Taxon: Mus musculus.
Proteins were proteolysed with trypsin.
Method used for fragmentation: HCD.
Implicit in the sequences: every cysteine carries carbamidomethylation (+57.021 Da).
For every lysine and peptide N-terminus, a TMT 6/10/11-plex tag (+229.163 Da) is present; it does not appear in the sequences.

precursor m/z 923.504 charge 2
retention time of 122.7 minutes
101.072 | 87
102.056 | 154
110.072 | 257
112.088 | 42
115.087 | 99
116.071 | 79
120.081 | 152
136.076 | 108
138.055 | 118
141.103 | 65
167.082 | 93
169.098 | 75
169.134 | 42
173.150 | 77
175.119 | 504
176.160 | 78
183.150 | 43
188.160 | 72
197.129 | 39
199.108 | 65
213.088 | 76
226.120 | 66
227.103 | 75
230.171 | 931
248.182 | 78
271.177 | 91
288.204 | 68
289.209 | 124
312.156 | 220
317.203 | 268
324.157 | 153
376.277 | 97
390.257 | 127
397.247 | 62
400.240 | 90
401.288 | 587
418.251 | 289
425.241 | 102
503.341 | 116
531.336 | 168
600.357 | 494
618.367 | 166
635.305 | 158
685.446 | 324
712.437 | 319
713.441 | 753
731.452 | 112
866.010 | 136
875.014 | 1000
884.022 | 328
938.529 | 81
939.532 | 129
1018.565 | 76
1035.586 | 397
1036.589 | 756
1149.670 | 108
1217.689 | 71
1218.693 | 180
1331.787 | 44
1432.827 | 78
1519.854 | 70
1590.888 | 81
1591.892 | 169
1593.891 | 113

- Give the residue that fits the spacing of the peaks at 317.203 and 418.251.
  Gap 101.048: threonine (T), residue mass 101.048.

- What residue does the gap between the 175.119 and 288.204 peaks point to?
  Taking the difference yields 113.085, in agreement with leucine or isoleucine (L/I), residue mass 113.084.

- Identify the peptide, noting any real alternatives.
  STLS(ph)LPPEPVDIIR (0.99)

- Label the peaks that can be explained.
  102.056 imm E
112.088 imm R-NH3
169.134 internal PV-CO
175.119 y1
197.129 internal PV
199.108 internal PE-CO
227.103 internal PE
230.171 cleaved tag
271.177 y2-NH3
288.204 y2
289.209 a1
312.156 internal PVD
317.203 b1
324.157 internal PPE
390.257 a2
400.240 b2-H2O
401.288 y3
418.251 b2
425.241 internal PVDI
503.341 a3
531.336 b3
600.357 b4-H3PO4
635.305 internal PPEPVD
712.437 y6
713.441 b5-H3PO4
938.529 y8
1018.565 y9-NH3
1035.586 y9
1036.589 b8-H3PO4
1217.689 y11-H3PO4

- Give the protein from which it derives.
  Potassium voltage-gated channel subfamily B member 2 (Kcnb2, A6H8H5), residues 16 to 29.

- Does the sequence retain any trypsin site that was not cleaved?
  None were missed.

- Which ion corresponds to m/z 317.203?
  m/z 317.203 corresponds to b1, i.e. the first residue (S), charge 1+.

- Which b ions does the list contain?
  b1, b2 and b3.